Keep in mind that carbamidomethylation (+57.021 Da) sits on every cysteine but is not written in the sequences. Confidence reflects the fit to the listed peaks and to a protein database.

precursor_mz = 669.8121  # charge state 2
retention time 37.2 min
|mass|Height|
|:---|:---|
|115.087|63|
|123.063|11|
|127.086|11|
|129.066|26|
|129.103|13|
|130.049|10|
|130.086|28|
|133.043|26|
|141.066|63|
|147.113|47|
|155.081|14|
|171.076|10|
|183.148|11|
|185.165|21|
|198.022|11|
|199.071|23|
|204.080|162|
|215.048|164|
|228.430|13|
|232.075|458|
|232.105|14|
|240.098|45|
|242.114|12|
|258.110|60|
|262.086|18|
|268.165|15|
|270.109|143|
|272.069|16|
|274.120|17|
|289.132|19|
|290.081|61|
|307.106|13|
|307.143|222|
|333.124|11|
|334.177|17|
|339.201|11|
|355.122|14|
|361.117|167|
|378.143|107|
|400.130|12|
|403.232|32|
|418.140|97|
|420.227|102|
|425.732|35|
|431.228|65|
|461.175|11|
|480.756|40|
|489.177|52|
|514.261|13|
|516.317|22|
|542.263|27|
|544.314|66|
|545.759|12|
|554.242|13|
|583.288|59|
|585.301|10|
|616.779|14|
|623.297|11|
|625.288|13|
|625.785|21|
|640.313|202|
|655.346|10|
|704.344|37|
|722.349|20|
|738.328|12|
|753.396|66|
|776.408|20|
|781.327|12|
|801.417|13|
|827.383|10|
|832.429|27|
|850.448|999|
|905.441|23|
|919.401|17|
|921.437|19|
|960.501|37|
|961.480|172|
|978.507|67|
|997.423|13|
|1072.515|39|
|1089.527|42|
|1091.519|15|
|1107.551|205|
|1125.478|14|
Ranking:
#1 ACEQPLGYICK, probability 0.99
Modifications: only the fixed ones
Formula: C57H91N15O18S2
Calculated mass: 1337.6108 Da
Precursor mass error: -0.9 ppm
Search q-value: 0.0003
Protein: Macrophage mannose receptor 1 (Mrc1, D3ZD31)
Position in protein: 484-494
Organism: Rattus norvegicus
Explained peaks:
ion	m/z
y1-H2O	129.103
y1-NH3	130.086
C(cam) immonium	133.043
y1	147.113
a2	204.080
b2	232.075
int. EQ-H2O	240.098
int. EQ	258.110
int. CE-CO	262.086
int. PLG	268.165
int. CE-H2O	272.069
int. IC	274.120
y2-H2O	289.132
int. CE	290.081
y2	307.143
a3	333.124
int. LGY	334.177
int. QPL	339.201
b3	361.117
int. CEQ-H2O	400.130
int. CEQ	418.140
y3	420.227
y7^2	425.732
int. PLGY	431.228
b4	489.177
int. PLGYI	544.314
y4	583.288
y10-H2O^2	625.288
y10-NH3^2	625.785
y5	640.313
int. PLGYIC	704.344
b7-H2O	738.328
y6	753.396
y7	850.448
b8	919.401
y8-NH3	961.480
y8	978.507
y9	1107.551

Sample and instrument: Source organism: Rattus norvegicus. Sample conditions: material: decellularized polycaprolactone fiber reinforced biotube. The protein sample was treated with trypsin for digestion. Spectra were acquired by HCD fragmentation; the instrument was Orbitrap Fusion.